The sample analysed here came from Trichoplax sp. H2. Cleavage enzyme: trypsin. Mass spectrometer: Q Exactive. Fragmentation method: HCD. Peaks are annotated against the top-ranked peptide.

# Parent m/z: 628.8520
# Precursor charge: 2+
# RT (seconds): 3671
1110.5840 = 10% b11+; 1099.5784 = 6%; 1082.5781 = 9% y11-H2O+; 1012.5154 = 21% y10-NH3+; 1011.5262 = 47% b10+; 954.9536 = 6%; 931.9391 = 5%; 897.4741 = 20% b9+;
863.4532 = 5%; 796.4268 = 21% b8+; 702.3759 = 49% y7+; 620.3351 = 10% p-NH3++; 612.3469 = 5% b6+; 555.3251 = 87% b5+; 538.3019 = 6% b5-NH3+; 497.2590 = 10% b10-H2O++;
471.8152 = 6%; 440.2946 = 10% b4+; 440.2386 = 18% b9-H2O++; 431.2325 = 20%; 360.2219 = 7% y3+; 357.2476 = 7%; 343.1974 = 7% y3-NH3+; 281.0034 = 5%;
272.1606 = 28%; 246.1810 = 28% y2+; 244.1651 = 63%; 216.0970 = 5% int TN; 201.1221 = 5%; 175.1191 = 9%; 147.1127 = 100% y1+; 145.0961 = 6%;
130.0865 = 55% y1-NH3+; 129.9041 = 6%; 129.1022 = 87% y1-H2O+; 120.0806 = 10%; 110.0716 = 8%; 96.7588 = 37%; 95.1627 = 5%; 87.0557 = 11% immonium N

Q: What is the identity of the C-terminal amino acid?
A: The residue is lysine (K).

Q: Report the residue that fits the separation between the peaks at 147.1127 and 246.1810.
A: Taking the difference yields 99.0683, in agreement with valine (V), residue mass 99.0684.

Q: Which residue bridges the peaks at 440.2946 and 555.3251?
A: They sit 115.0305 apart, and that matches aspartate (D) (residue mass 115.0269).

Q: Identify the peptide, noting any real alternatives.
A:
1) RALVDGPSTNVK - 0.99

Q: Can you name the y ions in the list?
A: y1, y2, y3 and y7.